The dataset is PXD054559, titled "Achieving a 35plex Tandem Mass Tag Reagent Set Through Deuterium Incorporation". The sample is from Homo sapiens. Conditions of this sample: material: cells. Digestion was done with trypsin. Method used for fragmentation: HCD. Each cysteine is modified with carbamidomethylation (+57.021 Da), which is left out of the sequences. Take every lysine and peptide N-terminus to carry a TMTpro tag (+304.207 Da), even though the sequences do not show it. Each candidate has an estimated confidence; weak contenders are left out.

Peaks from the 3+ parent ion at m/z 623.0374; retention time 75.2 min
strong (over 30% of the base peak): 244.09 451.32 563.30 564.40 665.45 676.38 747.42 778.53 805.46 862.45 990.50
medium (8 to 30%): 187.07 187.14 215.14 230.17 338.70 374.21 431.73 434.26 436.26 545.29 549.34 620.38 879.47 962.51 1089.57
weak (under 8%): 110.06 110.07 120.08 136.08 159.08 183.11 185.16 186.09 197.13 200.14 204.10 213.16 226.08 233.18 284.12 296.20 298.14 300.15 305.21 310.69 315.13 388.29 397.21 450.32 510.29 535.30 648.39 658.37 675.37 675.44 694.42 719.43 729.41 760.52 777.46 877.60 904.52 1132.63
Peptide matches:
- EELADQVLTLK (prob. 99%)
Theoretical neutral mass: 1866.0959 Da
Share of listed intensity explained: 76%
Cleavages seen: 10 of 10
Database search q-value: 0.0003
Source protein: E3 ubiquitin-protein ligase BRE1A (RNF20, Q5VTR2)
Order not shown by the fragments: none
Peak identities:
  159.08 int(AD-CO)
  185.16 int(VL-CO)
  187.07 int(AD)
  187.14 int(LT-CO)
  197.13 int(LT-H2O)
  213.16 int(VL)
  215.14 int(LT)
  244.09 int(DQ)
  300.15 int(LAD)
  305.21 tag ion
  315.13 int(ADQ)
  434.26 b1
  451.32 y1
  535.30 a2
  545.29 b2-H2O
  563.30 b2
  564.40 y2
  648.39 a3
  658.37 b3-H2O
  665.45 y3
  676.38 b3
  719.43 a4
  729.41 b4-H2O
  747.42 b4
  760.52 y4-H2O
  778.53 y4
  862.45 b5
  877.60 y5
  962.51 a6
  990.50 b6
  1089.57 b7